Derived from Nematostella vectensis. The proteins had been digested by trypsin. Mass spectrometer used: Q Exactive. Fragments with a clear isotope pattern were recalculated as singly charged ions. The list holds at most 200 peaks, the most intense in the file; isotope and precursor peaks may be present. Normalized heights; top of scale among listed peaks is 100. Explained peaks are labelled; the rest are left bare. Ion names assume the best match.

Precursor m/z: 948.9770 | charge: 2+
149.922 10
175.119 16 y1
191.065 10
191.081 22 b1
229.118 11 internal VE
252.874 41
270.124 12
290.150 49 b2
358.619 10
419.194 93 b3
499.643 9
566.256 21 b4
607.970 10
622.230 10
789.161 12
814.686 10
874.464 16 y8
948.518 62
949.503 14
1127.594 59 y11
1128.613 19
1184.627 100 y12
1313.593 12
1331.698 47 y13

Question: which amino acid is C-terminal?
Arginine, R.

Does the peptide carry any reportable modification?
Yes. Mods: carbamylation on the N-terminus.

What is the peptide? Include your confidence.
[Carbamyl]-FVEFFGPGVAELSIADR
Match confidence: very likely
Other contenders: -

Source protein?
Cytoplasmic aconitate hydratase (NEMVEDRAFT_v1g93721, A7RU37), residues 250 to 266.

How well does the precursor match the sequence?
Against the calculated m/z of 948.9782, the error is -1.2 ppm.